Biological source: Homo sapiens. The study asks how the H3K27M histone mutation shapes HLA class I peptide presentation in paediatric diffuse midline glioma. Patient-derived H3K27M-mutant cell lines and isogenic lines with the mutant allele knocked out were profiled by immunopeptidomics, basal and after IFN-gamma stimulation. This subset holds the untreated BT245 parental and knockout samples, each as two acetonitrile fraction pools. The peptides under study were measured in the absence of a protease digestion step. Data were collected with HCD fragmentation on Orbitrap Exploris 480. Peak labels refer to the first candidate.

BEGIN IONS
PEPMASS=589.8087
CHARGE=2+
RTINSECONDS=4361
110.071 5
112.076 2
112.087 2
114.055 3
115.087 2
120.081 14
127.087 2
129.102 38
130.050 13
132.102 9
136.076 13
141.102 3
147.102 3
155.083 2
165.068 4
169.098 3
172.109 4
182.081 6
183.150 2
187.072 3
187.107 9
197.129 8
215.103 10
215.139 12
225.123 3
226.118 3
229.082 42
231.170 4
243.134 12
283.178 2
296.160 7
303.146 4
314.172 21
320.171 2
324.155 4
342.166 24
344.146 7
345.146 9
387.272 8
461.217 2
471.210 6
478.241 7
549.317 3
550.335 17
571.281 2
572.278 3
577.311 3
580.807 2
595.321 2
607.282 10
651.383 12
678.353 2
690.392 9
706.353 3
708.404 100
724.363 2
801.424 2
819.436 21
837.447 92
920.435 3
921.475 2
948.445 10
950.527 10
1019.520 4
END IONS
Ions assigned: 112.087 R-NH3 immonium; 132.102 y1; 136.076 Y immonium; 187.072 internal EG; 215.139 internal EI-CO; 225.123 internal EI-H2O; 229.082 b2; 231.170 y2; 243.134 internal EI; 314.172 a3; 320.171 internal YR; 324.155 b3-H2O; 342.166 b3; 387.272 y3; 471.210 b4; 478.241 internal GTYR; 550.335 y4; 580.807 prec-H2O^2; 651.383 y5; 690.392 y6-H2O; 708.404 y6; 819.436 y7-H2O; 837.447 y7; 948.445 b8; 950.527 y8
Match: (+42.01)-GEIEGTYRVL
Estimated probability: 0.99
Competing matches: none
Elemental formula: C52H83N13O18 | Cleavages seen: 8 of 9 | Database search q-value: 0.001 | Source protein: FERM, ARHGEF and pleckstrin domain-containing protein 2 (FARP2, O94887) | Species: Homo sapiens | Precursor neutral mass: 1177.603 Da